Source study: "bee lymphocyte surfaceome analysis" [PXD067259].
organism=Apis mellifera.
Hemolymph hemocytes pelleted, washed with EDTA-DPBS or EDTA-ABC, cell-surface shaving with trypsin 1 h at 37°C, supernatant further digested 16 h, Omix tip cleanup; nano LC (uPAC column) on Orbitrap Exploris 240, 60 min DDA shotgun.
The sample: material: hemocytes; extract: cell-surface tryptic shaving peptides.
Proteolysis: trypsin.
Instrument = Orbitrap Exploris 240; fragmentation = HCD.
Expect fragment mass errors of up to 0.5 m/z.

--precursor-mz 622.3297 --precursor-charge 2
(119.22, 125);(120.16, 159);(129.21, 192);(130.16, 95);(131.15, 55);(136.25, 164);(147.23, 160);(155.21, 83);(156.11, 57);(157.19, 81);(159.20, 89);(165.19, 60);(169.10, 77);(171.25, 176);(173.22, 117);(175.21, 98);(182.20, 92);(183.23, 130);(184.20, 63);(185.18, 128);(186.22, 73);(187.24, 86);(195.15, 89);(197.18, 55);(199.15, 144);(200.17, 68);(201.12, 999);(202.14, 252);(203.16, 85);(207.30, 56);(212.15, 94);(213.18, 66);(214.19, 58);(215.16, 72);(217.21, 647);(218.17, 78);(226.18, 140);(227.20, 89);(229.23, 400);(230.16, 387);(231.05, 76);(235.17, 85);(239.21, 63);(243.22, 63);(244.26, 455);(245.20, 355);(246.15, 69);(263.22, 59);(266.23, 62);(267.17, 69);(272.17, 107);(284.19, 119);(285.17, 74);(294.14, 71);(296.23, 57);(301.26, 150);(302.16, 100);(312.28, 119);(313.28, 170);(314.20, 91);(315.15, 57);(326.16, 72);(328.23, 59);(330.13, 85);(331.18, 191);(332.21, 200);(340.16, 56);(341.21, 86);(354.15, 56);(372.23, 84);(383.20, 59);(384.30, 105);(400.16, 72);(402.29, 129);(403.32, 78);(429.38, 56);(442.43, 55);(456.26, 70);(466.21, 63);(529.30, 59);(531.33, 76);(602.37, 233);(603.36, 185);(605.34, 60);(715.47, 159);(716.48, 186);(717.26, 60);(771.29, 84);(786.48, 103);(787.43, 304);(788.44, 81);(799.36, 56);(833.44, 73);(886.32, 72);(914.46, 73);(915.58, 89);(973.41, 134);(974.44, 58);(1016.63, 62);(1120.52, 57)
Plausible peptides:
  DLTQAIAEASPK - 99%
Mods: none
Elemental formula: C53H90N14O20
Error: -0.6 ppm
Cleavages seen: 10 of 11
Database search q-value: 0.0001
Source protein: Malate dehydrogenase (408950, A0A7M7R6T1)
Location: 126-137
Identified fragments: 147.23 y1, 244.26 y2, 331.18 y3, 402.29 y4, 531.33 y5, 602.37 y6, 715.47 y7, 786.48 y8, 229.23 b2, 330.13 b3, 529.30 b5, 129.21 y1-H2O, 226.18 y2-H2O, 313.28 y3-H2O, 384.30 y4-H2O, 312.28 b3-H2O, 201.12 a2